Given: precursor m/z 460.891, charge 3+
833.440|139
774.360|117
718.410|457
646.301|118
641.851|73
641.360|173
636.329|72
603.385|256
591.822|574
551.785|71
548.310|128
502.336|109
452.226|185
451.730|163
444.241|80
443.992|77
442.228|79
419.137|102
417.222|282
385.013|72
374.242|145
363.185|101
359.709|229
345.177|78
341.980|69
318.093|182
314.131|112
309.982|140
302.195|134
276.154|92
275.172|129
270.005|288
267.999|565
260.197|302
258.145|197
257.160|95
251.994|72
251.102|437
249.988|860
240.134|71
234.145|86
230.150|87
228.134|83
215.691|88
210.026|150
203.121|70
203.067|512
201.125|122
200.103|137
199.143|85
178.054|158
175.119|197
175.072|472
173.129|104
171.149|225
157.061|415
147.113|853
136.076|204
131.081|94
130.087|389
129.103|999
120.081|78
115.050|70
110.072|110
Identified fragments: 147.113 is y1, 636.329 is y6, 551.785 is y10(2+), 129.103 is y1-H2O, 130.087 is y1-NH3, 251.102 is a2, 110.072 is immonium H, 136.076 is immonium Y
First choice: DYNKSHSVTAMK
Match confidence: very likely, 90%
Mods: none; Formula: C58H93N17O20S; Monoisotopic mass: 1379.6503 Da; Bond coverage: 3 of 11; Protein: Ribosomal protein S23, component of cytosolic 80S ribosome and 40S small subunit (Esi_0274_0035, D7FUM9)

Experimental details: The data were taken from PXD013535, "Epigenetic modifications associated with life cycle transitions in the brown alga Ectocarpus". The biological material was derived from Ectocarpus siliculosus. Sample conditions: strain: Ec32; material: histones from isolated nuclei; extract: acid-extracted histones, SDS-PAGE gel band, protease digest. The protein sample was treated with trypsin for digestion. Measured on Q Exactive HF-X (HCD).